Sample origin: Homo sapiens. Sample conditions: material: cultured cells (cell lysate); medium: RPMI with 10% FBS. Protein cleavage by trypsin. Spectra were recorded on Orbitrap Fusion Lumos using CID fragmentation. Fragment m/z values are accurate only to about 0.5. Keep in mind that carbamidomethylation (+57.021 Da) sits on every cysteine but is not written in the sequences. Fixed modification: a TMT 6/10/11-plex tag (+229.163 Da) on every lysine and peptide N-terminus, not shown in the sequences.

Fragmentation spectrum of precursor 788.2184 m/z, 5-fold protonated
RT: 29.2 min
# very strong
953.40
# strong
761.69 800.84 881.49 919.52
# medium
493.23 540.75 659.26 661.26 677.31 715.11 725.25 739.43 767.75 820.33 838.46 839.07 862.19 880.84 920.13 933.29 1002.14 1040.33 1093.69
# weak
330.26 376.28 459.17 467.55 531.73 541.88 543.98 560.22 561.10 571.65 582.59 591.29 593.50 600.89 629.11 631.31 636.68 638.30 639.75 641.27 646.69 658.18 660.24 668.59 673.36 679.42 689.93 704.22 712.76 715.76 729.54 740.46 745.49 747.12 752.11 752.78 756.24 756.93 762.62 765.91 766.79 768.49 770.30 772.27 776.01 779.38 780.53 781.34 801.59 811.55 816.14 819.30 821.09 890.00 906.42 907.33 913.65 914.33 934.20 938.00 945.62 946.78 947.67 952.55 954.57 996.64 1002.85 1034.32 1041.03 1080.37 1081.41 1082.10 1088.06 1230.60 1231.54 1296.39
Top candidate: TQTVCNFTDGALVQHQEWDGKESTITRK, confident, 99%
Modified residues: only the fixed ones
Formula: C162[13C]12H277N44[15N]3O54S
Calculated mass: 3936.0408 Da
Mass error: +3.8 ppm
Bond coverage: 12 of 27
Precursor neutral mass: 3936.056 Da
Assigned peaks:
mz,ion
376.28,y1
739.43,y9^2
725.25,y14^3
800.84,y16^3
862.19,y18^3
881.49,y19^3
919.52,y20^3
953.40,y21^3
1040.33,y23^3
1093.69,y24^3
560.22,b3
659.26,b4
819.30,b5
933.29,b6
1002.14,b22^3 or y22^3
561.10,b3 13C
660.24,b4 13C
934.20,b6 13C